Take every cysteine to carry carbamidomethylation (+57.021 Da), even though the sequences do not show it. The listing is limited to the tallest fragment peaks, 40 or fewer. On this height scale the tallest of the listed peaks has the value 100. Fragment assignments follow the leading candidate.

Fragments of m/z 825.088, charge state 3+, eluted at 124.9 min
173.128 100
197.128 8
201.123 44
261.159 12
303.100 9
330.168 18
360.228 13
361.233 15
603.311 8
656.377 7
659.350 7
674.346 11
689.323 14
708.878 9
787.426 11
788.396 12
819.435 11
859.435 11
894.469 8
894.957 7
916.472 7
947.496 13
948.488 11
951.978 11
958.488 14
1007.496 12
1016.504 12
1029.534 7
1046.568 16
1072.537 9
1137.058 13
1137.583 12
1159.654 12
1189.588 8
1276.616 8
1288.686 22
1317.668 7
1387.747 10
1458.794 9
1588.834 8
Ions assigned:
173.128,a2
201.123,b2
1288.686,y10
330.168,b3
1046.568,y8
947.496,y7
1137.058,y19 2+
1159.654,y9
1007.496,y17-NH3 2+
819.435,y6
951.978,y16 2+
1387.747,y11
1458.794,y12
1072.537,y18 2+
894.469,y15 2+
656.377,y5
1029.534,y8-NH3
Rank 1: TVELQDAEEAVELVQYAYFKK
ID confidence: high, 99%
Molecular formula: C113H173N25O37; Theoretical neutral mass: 2472.2424 Da; Cleavages seen: 12 of 20; Residues the ladder does not order: T1-V2, L4-Q5, A7-E9, A17-K21

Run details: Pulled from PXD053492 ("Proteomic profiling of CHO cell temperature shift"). This one is from Cricetulus griseus. Experimental condition: strain: CHO-K1 (monoclonal antibody producing); material: cells; medium: SFM-II; treatment: 37 °C (no shift). The protein sample was treated with trypsin for digestion. Acquired on Orbitrap Eclipse with HCD.